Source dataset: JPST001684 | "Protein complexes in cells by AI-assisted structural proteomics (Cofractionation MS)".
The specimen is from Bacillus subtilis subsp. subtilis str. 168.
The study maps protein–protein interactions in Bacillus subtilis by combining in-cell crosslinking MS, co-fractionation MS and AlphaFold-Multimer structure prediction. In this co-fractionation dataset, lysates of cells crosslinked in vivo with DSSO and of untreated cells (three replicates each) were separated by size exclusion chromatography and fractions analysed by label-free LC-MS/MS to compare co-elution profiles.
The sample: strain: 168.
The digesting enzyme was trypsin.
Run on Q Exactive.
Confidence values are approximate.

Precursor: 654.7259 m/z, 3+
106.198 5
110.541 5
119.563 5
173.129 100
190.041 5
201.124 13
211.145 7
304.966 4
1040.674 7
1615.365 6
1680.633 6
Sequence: SLTEQLHITPLVASLLVK (prob. 60%)
Precursor neutral mass: 1961.156 Da
Interpreted peaks: y(10) (1040.674) | b(2) +SL (201.124) | a(2) (173.129) | int. PL (211.145)